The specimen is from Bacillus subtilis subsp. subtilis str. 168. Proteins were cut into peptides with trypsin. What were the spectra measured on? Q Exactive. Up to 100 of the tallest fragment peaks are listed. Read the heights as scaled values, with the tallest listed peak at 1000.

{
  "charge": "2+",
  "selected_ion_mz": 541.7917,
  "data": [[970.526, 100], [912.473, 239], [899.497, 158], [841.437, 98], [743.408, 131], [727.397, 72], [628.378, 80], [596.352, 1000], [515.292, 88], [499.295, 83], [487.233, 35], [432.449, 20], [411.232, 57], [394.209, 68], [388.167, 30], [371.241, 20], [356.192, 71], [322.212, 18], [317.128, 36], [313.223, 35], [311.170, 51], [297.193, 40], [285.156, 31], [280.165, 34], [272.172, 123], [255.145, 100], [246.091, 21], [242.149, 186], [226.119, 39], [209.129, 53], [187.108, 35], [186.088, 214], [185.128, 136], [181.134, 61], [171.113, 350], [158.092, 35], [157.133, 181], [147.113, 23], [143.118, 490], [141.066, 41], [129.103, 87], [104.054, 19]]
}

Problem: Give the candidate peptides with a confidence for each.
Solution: AVANMPGAVPR
Assignment confidence: confident, 99%
Not ruled out: none close

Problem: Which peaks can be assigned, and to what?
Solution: 272.172 is y2 | 371.241 is y3 | 499.295 is y5 | 596.352 is y6 | 727.397 is y7 | 841.437 is y8 | 912.473 is y9 | 171.113 is b2 | 242.149 is b3 | 356.192 is b4 | 487.233 is b5 | 158.092 is y1-17 | 255.145 is y2-17 | 143.118 is a2 | 186.088 is AN internal | 226.119 is PGA internal | 246.091 is NM internal | 285.156 is VAN internal | 317.128 is ANM internal | 104.054 is imm M

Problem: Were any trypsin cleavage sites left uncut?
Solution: No missed sites.

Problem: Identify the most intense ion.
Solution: That's y6 at m/z 596.352, in other words the last 6 residues (PGAVPR), charge 1+.